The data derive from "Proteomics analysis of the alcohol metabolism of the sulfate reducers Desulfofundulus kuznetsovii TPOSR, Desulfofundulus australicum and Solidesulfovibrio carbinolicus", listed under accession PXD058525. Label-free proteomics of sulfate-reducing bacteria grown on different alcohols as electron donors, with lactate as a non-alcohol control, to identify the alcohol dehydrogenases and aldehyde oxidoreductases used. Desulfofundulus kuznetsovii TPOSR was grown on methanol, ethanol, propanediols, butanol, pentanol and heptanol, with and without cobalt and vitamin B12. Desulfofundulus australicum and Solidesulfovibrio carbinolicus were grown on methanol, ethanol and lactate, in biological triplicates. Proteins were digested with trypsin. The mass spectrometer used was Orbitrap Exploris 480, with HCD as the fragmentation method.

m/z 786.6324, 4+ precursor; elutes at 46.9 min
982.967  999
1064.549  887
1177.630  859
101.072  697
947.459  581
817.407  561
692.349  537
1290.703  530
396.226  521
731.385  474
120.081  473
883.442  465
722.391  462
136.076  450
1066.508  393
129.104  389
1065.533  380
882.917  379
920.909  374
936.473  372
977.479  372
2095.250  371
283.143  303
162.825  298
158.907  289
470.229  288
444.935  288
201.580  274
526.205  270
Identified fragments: {"y13++": 731.39, "y15++": 817.41, "y16++": 882.92, "y17++": 947.46, "y18++": 982.97, "b10": 1066.51, "imm(Q)": 101.07, "imm(F)": 120.08, "imm(Y)": 136.08}
Hits:
  LFGYASPQAMLAEMGDDVSAGFAEPEKRR (confidence 60%)
  none of these (confidence 40%)
Another precursor seems to contribute: GPQLLQDVWFLEK (2+, m/z 786.93): b3 283.14, b4 396.23, y5 722.39, y8 1064.55, y9 1177.63